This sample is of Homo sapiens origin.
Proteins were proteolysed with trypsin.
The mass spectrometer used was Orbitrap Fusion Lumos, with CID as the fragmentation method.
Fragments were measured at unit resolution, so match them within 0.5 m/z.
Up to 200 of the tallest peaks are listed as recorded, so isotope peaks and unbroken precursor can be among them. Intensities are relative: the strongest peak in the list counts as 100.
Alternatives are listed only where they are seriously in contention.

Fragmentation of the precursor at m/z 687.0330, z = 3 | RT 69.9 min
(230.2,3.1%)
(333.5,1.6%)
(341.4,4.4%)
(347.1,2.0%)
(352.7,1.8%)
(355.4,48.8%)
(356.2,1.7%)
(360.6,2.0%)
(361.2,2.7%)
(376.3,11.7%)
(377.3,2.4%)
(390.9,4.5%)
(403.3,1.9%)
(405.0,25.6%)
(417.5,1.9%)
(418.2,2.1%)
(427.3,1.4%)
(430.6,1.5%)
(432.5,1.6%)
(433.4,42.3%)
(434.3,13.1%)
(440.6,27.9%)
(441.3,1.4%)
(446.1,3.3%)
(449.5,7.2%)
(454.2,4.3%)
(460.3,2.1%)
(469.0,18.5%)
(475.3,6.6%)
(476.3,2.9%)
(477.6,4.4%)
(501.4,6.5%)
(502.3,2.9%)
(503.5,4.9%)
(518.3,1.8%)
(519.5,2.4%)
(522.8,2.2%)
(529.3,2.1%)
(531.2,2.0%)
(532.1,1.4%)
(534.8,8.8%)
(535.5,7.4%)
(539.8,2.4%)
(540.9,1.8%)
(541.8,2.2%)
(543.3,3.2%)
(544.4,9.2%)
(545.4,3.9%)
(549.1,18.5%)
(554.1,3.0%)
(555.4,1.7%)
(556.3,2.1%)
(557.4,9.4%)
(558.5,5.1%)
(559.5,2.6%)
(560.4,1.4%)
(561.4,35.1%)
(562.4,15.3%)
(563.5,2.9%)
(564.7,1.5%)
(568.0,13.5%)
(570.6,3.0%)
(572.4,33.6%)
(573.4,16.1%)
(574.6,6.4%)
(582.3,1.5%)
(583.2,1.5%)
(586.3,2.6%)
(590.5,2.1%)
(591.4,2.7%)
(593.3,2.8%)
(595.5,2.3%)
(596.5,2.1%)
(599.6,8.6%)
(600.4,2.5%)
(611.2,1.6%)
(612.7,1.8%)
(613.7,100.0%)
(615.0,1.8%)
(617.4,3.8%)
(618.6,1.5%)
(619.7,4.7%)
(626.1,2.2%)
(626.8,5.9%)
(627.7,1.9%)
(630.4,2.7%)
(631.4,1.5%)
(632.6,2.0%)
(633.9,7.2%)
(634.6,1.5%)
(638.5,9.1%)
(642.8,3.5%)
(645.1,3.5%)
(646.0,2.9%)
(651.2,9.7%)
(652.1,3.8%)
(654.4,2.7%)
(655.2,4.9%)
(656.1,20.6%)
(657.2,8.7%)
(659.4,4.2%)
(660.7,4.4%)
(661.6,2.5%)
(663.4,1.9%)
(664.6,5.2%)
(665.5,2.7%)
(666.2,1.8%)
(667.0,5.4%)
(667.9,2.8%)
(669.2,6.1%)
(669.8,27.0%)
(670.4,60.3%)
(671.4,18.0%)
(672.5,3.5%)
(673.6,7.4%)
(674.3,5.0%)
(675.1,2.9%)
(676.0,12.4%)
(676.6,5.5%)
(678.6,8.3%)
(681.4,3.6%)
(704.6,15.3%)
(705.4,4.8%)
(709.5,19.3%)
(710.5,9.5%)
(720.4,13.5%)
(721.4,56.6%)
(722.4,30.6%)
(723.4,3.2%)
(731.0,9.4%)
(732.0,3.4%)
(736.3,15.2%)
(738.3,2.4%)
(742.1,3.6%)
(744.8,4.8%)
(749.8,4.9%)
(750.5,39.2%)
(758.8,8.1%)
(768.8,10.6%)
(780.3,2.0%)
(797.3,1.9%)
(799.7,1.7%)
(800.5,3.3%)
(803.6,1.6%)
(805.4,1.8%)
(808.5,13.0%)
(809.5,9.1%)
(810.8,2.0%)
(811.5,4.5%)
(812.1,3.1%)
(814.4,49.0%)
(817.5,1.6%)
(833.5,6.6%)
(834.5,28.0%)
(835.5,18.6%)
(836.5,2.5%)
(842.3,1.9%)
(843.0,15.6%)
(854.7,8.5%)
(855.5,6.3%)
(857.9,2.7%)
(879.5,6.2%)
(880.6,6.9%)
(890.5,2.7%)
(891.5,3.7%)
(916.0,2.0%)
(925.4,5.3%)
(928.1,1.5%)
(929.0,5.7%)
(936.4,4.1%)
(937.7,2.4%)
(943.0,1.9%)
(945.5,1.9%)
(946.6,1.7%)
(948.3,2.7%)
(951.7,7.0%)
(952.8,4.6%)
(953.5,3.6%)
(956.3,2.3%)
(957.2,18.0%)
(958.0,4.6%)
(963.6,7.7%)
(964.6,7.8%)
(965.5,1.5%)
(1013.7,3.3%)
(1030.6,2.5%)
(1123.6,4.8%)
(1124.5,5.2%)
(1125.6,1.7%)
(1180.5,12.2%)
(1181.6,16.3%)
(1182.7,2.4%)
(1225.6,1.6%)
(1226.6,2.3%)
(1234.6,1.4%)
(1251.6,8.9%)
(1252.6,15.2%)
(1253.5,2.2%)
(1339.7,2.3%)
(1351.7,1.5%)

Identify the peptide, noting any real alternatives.
1) (tmt)-ASLAHVAGC(cam)ELC(cam)QGK(tmt)	99%

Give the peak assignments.
| m/z | ion |
|---|---|
| 613.7 | b10²⁺ |
| 721.4 | y4 |
| 355.4 | b5²⁺ |
| 433.4 | y2 |
| 561.4 | y3 |
| 572.4 | b4 |
| 722.4 | y4 isotope |
| 834.5 | y5 |
| 440.6 | b7²⁺ |
| 669.8 | b11²⁺ |
| 405.0 | b6²⁺ |
| 709.5 | b5 |
| 835.5 | y5 isotope |
| 549.1 | b9²⁺ |
| 469.0 | b8²⁺ |
| 573.4 | b4 isotope |
| 434.3 | y2 isotope |
| 808.5 | b6 |
| 676.0 | y10²⁺ |
| 1180.5 | y8 |
| 376.3 | y1 |
| 710.5 | b5 isotope |
| 544.4 | y3-NH3 or a4 |
| 1251.6 | y9 |
| 963.6 | y6 |
| 501.4 | b3 |
| 879.5 | b7 |
| 1123.6 | y7 |
| 502.3 | b3 isotope |
| 377.3 | y1 isotope |

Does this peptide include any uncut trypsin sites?
None present.

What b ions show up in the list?
b3, b4, b5, b6, b7, b8, b9, b10 and b11.